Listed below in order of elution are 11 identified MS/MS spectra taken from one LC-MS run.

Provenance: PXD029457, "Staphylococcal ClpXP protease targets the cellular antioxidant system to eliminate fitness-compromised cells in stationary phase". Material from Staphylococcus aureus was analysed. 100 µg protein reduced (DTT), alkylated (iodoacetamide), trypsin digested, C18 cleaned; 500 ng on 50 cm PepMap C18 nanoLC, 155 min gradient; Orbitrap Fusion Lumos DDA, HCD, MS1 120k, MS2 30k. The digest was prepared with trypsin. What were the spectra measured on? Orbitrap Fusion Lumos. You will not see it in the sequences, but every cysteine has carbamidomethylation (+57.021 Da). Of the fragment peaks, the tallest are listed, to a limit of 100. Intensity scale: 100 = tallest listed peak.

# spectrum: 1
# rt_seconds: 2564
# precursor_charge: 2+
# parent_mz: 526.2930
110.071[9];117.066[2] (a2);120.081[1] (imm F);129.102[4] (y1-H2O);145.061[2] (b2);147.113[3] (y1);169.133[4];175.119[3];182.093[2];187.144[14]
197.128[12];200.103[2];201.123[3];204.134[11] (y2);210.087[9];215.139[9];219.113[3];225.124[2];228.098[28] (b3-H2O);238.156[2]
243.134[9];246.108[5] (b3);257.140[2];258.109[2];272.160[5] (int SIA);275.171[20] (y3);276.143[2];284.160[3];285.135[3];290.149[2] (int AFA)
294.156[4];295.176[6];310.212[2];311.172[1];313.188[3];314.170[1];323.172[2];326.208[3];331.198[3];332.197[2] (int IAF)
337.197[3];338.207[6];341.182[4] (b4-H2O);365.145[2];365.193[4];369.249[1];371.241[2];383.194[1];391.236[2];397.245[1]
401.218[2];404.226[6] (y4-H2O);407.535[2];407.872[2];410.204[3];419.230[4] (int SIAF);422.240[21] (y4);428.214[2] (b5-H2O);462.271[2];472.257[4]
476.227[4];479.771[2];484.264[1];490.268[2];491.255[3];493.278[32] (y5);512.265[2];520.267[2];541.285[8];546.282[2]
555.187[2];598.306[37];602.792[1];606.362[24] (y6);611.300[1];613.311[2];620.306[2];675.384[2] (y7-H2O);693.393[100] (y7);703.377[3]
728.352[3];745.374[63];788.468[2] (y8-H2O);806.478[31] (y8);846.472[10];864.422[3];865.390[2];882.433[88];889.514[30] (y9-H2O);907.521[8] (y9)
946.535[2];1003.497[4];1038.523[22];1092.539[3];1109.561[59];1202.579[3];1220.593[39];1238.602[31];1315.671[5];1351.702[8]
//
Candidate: GSTLSIAFAGK
Estimated confidence: firm
Alternative assignments: none
From protein: Iron-sulfur cluster assembly SufBD family protein SAV0846 (SAV0846, Q99VF9) | Protein positions: 311-321

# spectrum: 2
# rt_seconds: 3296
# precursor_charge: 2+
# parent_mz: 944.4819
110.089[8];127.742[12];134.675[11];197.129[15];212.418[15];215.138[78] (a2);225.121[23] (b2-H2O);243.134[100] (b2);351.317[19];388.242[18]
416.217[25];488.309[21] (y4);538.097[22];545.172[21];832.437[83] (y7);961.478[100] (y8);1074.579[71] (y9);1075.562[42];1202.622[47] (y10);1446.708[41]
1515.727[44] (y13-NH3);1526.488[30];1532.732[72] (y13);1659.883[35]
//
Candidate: EIISNEQIETQDELVK
Estimated confidence: good
Alternative assignments: none
From protein: Arginine repressor (argR, P63579) | Protein positions: 13-28

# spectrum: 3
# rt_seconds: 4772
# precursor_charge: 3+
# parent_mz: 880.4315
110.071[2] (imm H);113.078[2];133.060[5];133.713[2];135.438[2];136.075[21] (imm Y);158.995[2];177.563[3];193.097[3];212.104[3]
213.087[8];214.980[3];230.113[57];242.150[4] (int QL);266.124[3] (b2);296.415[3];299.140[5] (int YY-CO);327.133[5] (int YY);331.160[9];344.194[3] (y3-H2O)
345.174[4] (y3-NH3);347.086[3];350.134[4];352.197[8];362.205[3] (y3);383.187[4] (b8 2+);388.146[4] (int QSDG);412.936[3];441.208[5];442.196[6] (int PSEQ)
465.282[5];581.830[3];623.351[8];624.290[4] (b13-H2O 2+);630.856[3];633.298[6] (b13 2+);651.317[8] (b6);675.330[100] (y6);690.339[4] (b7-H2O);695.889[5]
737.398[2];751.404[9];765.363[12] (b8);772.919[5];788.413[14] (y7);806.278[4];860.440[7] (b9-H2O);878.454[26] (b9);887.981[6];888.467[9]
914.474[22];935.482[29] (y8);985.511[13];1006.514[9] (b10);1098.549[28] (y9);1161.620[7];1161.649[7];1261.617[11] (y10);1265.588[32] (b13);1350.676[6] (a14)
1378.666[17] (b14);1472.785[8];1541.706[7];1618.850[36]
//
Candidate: HQLSGQGGIQSDGLYYFIPSEQSK
Estimated confidence: firm
Alternative assignments: none

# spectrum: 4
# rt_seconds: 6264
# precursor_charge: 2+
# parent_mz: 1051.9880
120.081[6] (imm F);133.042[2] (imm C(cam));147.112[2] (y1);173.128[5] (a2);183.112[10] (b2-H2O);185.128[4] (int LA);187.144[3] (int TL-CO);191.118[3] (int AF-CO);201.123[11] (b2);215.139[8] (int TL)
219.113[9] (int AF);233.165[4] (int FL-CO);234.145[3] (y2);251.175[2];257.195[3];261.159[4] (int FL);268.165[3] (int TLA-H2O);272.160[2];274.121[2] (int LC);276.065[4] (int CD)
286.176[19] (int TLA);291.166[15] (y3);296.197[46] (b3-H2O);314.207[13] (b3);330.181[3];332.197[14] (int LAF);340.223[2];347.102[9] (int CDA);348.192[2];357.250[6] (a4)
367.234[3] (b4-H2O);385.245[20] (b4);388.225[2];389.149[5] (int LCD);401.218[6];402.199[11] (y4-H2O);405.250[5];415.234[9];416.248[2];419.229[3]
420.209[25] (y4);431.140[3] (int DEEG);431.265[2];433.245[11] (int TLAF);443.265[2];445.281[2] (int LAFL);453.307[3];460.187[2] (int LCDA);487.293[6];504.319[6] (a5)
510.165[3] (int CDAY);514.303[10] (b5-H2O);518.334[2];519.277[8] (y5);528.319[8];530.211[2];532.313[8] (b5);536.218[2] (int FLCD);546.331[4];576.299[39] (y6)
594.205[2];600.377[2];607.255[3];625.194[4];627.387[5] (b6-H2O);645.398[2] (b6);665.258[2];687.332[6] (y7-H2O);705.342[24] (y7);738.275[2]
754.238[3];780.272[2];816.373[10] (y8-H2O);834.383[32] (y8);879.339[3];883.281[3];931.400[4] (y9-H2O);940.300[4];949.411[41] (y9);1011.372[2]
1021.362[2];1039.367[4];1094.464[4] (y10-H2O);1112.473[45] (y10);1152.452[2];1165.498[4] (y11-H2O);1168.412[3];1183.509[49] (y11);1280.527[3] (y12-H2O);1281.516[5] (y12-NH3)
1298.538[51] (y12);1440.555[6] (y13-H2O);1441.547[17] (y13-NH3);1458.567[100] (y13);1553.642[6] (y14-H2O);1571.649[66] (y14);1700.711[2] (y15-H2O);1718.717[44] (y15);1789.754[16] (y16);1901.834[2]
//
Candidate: VTLAFLCDAYDEEGVEGSK
Estimated confidence: firm
Alternative assignments: none
From protein: Glycine--tRNA ligase (glyQS, P67034) | Protein positions: 338-356

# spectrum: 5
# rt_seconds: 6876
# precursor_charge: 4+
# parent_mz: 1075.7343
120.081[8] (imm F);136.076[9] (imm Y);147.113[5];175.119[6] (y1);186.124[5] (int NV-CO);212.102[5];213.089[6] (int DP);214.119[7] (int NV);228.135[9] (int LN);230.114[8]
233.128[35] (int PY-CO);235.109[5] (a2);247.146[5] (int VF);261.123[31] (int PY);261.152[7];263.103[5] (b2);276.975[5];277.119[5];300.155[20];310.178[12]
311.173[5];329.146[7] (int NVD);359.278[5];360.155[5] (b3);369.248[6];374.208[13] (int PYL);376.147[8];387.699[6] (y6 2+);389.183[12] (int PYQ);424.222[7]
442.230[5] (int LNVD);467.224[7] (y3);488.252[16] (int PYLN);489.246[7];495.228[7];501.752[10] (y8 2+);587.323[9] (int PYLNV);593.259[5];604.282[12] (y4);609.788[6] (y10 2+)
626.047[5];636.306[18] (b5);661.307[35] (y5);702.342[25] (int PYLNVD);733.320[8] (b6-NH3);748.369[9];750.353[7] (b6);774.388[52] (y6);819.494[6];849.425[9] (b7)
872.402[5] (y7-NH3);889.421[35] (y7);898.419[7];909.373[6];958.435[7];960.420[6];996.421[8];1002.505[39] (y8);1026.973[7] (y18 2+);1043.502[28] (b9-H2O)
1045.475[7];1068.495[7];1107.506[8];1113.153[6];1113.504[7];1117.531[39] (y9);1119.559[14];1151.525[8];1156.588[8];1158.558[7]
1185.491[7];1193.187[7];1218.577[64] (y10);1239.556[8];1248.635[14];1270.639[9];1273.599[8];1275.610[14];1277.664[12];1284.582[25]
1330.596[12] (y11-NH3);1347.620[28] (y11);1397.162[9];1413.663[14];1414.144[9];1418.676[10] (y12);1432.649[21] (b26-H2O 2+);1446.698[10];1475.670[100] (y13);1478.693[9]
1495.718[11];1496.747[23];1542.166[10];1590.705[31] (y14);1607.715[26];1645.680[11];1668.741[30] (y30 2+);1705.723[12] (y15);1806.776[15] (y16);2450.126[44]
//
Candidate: FDPYLNVDPGTMSPYQHGEVFVTDDGAETDLDLGHYER
Estimated confidence: firm
Alternative assignments: none
From protein: CTP synthase (pyrG, P65923) | Protein positions: 40-77

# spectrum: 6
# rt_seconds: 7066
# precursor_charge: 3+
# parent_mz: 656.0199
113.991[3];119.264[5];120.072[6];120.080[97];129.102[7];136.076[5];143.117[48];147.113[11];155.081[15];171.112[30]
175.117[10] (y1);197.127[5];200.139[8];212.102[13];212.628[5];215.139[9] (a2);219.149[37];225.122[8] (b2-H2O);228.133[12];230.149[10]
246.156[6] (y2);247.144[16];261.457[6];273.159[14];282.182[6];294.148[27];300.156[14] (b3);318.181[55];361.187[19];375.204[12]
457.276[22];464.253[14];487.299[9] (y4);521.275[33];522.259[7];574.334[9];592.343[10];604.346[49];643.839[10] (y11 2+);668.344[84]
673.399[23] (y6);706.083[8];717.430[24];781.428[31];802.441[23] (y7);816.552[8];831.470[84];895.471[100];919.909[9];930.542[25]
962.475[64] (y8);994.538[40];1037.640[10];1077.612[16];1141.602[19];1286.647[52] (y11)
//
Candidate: ELGIPGIPNICESVQIAR
Estimated confidence: good
Alternative assignments: none
From protein: Dihydroorotase (pyrC, P65905) | Protein positions: 197-214

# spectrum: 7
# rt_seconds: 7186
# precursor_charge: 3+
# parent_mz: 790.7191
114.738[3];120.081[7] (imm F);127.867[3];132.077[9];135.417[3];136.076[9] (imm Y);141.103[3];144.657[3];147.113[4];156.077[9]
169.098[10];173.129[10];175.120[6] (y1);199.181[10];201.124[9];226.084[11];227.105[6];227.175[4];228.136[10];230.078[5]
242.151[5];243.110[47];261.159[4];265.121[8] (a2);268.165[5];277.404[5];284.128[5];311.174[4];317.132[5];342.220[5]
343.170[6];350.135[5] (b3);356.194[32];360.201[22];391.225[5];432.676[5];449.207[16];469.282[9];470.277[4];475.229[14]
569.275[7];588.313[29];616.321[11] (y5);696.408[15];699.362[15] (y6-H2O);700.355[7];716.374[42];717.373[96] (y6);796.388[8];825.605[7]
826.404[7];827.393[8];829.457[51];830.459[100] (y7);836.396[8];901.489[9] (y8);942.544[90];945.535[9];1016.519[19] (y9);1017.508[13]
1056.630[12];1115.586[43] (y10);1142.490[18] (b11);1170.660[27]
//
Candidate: YEGFGPSGSM[+15.9949]LIVDALTNNVNR
Estimated confidence: good
Alternative assignments: none
From protein: Probable transcriptional regulatory protein SAV0669 (SAV0669, P67181) | Protein positions: 84-105
Likely interfering peptide: NQILNLTTDNANILLQIDNAR/3 at m/z 789.76, with b2 243.110, b3 356.194, y3 360.201, b4 469.282, y4 475.229, y5 588.313, b6 696.408, y6 716.374, y7 829.457, y8 942.544

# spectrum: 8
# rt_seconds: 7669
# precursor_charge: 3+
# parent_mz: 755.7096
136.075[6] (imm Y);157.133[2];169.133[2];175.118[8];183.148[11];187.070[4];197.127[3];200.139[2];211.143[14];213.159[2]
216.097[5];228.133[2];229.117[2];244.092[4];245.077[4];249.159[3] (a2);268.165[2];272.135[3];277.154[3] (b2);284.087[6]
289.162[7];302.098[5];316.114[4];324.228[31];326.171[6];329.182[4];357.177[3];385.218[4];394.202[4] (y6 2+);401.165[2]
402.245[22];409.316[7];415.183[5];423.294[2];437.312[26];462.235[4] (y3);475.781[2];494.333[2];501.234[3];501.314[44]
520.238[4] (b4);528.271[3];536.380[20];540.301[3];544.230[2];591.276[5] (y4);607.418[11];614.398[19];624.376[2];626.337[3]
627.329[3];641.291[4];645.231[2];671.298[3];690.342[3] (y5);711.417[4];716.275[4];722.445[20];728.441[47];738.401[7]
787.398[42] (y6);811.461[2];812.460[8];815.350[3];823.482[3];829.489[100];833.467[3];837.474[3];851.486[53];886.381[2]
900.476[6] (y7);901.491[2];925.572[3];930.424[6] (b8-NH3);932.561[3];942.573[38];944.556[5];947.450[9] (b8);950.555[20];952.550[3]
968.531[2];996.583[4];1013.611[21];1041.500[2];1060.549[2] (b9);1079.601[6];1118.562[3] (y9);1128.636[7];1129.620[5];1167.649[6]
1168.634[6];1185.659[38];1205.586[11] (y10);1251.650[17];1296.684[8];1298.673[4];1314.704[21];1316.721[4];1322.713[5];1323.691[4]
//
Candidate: IYNEIANEISSMIPVEWEK
Estimated confidence: good
Alternative assignments: none

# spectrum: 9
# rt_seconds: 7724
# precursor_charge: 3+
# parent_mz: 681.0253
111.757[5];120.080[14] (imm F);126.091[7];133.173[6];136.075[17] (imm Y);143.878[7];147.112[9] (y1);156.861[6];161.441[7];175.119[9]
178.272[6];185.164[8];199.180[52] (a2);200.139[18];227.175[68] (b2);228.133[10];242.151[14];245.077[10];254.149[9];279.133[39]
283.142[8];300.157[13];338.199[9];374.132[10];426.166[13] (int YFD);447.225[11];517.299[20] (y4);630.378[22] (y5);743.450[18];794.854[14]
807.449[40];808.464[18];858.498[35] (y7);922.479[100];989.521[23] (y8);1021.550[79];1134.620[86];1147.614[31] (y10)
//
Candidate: IIYFDELSAMDLLQIEK
Estimated confidence: good
Alternative assignments: none

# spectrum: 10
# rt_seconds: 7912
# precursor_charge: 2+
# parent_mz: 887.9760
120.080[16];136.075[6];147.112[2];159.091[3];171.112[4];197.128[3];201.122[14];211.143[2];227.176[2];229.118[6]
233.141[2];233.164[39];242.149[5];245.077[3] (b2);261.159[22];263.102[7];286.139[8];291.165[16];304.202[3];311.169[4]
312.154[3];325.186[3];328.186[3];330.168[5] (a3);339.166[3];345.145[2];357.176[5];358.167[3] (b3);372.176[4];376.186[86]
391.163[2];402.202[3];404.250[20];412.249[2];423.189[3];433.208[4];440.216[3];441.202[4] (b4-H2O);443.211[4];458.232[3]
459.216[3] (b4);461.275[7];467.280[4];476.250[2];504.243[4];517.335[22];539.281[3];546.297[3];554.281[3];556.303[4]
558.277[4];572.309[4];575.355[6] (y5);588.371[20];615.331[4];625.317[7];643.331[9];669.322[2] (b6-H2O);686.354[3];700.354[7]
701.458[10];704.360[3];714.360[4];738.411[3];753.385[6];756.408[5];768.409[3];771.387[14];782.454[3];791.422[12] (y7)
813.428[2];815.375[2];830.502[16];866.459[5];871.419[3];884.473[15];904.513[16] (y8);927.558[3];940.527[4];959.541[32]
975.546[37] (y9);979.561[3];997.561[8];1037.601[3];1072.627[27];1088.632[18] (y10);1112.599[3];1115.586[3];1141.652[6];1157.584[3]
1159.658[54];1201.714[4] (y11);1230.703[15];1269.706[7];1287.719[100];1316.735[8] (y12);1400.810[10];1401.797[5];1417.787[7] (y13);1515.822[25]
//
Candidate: EDLTDLLAITDTVISR
Estimated confidence: good
Alternative assignments: none
From protein: UDP-N-acetylglucosamine--N-acetylmuramyl-(pentapeptide) pyrophosphoryl-undecaprenol N-acetylglucosamine transferase (murG, P65481) | Protein positions: 245-260

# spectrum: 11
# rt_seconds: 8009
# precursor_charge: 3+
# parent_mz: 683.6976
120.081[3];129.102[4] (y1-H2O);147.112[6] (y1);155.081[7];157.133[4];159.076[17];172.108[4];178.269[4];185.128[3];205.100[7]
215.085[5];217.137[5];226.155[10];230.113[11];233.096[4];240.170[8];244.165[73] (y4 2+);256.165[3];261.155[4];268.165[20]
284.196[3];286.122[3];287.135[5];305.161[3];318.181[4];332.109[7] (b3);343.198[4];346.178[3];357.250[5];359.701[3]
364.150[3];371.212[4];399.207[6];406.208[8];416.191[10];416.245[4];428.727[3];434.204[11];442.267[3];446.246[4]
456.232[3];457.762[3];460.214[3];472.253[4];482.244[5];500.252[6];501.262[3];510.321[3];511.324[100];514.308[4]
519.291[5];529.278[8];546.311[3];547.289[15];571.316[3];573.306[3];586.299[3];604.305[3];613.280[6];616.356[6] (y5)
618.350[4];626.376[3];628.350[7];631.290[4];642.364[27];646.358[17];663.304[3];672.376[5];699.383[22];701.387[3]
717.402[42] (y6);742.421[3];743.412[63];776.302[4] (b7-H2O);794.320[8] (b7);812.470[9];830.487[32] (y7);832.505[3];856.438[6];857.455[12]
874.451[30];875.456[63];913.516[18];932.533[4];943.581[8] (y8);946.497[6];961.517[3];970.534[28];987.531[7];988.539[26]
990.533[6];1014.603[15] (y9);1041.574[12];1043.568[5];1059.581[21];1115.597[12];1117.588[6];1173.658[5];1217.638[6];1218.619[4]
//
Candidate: TDDVYEAIQALITEQVIK
Estimated confidence: firm
Alternative assignments: none
Likely interfering peptide: TGAGFIVALTGAIMTMPGLPK/3 at m/z 682.71, with b2 159.076, b3 230.113, b4 287.135, y3 357.250, b5 434.204, y5 511.324, b6 547.289, y6 642.364, b7 646.358, y7 743.412, y8 874.451, y9 987.531, b11 988.539, b12 1059.581, y11 1115.597